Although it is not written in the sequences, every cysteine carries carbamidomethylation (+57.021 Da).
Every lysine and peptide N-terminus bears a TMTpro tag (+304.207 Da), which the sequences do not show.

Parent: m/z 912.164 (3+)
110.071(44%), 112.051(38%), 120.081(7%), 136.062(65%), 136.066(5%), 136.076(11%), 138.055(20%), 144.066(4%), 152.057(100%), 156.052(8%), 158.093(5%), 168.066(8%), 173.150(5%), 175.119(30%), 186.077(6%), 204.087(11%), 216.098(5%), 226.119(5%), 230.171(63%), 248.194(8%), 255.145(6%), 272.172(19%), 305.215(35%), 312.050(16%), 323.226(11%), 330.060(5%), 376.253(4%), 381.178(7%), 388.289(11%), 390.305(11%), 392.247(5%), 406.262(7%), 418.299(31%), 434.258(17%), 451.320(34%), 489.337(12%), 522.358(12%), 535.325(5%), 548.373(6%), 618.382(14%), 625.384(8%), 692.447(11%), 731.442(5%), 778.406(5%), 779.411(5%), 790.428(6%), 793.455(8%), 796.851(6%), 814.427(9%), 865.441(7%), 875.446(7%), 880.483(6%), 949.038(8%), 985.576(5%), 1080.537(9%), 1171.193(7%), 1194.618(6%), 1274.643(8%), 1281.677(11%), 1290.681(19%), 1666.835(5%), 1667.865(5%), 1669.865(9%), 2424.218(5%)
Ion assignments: 451.320 is y1; 522.358 is y2; 418.299 is b1; 489.337 is b2; 618.382 is b3; 778.406 is b4; 865.441 is b5; 1080.537 is b7; 390.305 is a1; 305.215 is tag ion
Candidate peptides:
1) IAECSSQLAEEEEKAK (very high)
Formula: C98[13C]21H199N23[15N]6O40S; Explained intensity: 19%; Cleavages seen: 8 of 15; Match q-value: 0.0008; From protein: Myosin-10 (MYH10, P35580); Position in protein: 1008-1023; Species: Homo sapiens; Measured neutral mass: 2733.470 Da

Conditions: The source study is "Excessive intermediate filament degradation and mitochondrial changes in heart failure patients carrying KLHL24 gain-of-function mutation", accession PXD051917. Sample from Homo sapiens. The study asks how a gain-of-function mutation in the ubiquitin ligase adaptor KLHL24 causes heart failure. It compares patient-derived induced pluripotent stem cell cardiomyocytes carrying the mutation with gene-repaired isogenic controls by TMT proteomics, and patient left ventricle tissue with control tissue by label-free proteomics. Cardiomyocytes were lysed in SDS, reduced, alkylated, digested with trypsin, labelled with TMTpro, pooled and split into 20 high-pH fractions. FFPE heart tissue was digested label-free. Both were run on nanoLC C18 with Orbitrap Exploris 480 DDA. Proteolytic enzyme: trypsin. Spectra from Orbitrap Exploris 480, fragmentation method HCD.